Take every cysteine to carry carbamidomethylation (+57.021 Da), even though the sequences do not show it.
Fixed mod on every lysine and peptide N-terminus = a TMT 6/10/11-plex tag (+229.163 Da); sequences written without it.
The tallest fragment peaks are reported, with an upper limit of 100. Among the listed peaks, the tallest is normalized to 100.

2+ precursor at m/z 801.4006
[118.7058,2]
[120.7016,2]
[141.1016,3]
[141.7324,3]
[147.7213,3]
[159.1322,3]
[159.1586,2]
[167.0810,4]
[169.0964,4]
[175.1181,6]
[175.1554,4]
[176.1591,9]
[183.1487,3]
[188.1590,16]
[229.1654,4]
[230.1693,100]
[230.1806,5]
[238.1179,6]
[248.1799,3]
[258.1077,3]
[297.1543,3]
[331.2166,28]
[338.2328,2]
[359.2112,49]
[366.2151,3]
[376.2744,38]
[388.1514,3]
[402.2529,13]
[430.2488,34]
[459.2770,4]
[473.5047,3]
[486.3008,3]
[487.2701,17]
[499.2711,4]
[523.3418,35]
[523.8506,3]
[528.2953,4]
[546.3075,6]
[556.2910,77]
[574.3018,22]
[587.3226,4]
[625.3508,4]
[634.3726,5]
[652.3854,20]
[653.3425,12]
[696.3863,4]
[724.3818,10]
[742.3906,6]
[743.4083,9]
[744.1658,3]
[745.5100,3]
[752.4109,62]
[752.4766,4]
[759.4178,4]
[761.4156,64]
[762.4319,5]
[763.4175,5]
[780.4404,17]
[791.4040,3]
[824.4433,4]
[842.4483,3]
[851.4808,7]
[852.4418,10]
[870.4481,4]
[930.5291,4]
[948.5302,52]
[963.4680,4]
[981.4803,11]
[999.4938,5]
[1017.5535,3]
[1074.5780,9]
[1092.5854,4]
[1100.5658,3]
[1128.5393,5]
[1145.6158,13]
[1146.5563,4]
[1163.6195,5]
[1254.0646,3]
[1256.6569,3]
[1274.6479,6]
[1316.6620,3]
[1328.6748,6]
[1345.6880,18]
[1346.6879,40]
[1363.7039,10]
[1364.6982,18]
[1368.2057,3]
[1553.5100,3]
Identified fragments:
m/z 376.2744: y_1 +K
m/z 523.3418: y_2 +F
m/z 652.3854: y_3 +E
m/z 780.4404: y_4 +Q
m/z 851.4808: y_5 +A
m/z 948.5302: y_6 +P
m/z 359.2112: b_1 +E
m/z 430.2488: b_2 +A
m/z 487.2701: b_3 +G
m/z 634.3726: y_3-H2O
m/z 762.4319: y_4-H2O
m/z 763.4175: y_4-NH3
m/z 930.5291: y_6-H2O
m/z 1017.5535: y_7-H3PO4
m/z 1074.5780: y_8-H3PO4
m/z 1145.6158: y_9-H3PO4
m/z 556.2910: b_4-H3PO4
m/z 653.3425: b_5-H3PO4
m/z 724.3818: b_6-H3PO4
m/z 852.4418: b_7-H3PO4
m/z 981.4803: b_8-H3PO4
m/z 1128.5393: b_9-H3PO4
m/z 331.2166: a_1
m/z 402.2529: a_2
m/z 459.2770: a_3
m/z 752.4109: parent-H3PO4(2+)
m/z 141.1016: int(PA-CO)
m/z 169.0964: int(PA)
m/z 258.1077: int(QE)
m/z 297.1543: int(PAQ)
m/z 230.1693: tag ion
Best candidate: EAGS[Phospho]PAQEFK
Match confidence: near certain, 99%
Molecular formula: C62[13C]8H111N14[15N]2O24P | Mass error: -2.3 ppm | Share of listed intensity explained: 63% | Bonds covered: 9 of 9 | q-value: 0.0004 | From protein: Protein PRRC2B (PRRC2B, Q5JSZ5) | Neutral mass: 1600.787 Da | Residues the ladder does not order: none

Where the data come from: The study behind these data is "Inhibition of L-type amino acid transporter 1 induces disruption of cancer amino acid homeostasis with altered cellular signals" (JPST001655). Source organism: Homo sapiens. The digestion used trypsin. Acquisition instrument: Q Exactive.